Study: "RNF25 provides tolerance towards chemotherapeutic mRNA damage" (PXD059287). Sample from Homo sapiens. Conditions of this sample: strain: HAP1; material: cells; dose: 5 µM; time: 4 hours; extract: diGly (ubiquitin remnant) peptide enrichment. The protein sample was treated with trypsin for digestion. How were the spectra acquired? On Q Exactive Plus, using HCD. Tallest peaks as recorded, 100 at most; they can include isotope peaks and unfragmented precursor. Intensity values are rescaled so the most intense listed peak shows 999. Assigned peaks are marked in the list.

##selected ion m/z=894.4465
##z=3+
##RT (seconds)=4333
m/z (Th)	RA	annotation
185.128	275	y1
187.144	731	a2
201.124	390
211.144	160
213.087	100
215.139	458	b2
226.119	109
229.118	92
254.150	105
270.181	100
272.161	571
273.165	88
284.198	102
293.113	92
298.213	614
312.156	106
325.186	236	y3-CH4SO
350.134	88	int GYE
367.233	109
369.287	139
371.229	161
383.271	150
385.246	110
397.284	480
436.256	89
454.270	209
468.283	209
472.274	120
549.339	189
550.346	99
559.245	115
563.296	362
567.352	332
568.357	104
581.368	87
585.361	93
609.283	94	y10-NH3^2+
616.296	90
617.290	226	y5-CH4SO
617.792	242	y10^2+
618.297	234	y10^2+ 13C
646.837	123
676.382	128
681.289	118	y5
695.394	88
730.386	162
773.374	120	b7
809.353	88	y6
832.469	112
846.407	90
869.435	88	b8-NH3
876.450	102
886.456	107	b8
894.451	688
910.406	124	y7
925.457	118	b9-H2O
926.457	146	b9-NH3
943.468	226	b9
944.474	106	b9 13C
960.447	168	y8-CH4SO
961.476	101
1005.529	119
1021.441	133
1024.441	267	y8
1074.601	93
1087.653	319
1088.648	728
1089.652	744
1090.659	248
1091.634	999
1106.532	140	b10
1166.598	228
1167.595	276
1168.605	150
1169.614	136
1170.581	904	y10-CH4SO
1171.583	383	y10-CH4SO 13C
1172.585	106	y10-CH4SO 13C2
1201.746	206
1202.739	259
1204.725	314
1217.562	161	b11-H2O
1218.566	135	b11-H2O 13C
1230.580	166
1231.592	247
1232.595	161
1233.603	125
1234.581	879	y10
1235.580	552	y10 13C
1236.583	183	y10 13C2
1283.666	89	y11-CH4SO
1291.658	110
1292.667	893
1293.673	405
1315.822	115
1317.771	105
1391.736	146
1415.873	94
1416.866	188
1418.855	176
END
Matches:
1) TIIDNTDLGYEVLPINTQYEGM[+15.9949]R[+10.0083] | 90%
Modified residues: oxidation on M22 and a heavy SILAC label on R23; Elemental formula: C110[13C]6H183N25[15N]4O41S; Error: +9.2 ppm; Intensity explained: 34%; Bonds covered: 11 of 22; Protein match: Mitochondrial outer membrane protein SLC25A46 (SLC25A46, Q96AG3); Position in protein: 348-370; Measured neutral mass: 2680.318 Da